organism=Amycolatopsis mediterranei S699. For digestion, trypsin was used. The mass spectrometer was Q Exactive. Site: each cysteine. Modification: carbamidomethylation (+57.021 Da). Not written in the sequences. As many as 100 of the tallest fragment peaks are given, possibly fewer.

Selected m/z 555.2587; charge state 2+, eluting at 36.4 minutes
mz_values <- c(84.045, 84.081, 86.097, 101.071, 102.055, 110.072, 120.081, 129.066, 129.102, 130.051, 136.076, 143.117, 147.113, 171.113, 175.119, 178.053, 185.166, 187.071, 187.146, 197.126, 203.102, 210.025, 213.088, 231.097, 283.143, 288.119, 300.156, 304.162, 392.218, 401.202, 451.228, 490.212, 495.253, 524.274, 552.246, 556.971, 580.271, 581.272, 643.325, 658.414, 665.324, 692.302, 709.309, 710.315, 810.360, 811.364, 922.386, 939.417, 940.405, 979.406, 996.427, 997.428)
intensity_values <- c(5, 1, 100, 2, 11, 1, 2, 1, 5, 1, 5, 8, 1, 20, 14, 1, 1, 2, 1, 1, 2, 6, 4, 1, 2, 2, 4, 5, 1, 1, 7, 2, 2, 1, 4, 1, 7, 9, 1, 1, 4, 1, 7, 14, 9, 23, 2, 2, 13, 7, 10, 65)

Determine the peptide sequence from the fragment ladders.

From precursor m/z 555.2587 and charge 2+, the neutral mass comes to 1108.503 Da.

y ions in order from the C-terminus, measured from water plus a proton (19.018):
y1 175.119: +156.101 = R
y2 304.162: +129.043 = E
y3 451.228: +147.066 = F
y4 580.271: +129.043 = E
y5 709.309: +129.038 = E
y6 810.360: +101.051 = T
y(n) 996.427: +186.067 = possibly W, or A + D, or E + G (order not shown)
End of the y ladder to MH+: 113.08 = L/I

Series: b; read from: N-terminus; start: a proton (1.007):
b2 171.113: +170.106 = possibly A + V, or G + L/I (order not shown)
b3 300.156: +129.043 = E
b4 401.202: +101.046 = T

The complement of y 996.427 lies 57.02 from b 171.113: G

The matching peptide is IGETEEFER; 1108.504 Da is its calculated mass. The ladders do not distinguish L from I.

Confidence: 99%
What each peak is: imm(E-H2O) (84.045), imm(L/I) (86.097), imm(E) (102.055), imm(F) (120.081), a2+ (143.117), b2+ (171.113), y1+ (175.119), int(GE) (187.071), int(ET-CO) (203.102), int(ET-H2O) (213.088), int(ET) (231.097), int(GET) (288.119), b3+ (300.156), y2+ (304.162), b4+ (401.202), y3+ (451.228), y4+ (580.271), y5+ (709.309), y6+ (810.360), y7-NH3+ (922.386), y8-NH3+ (979.406), y8+ (996.427)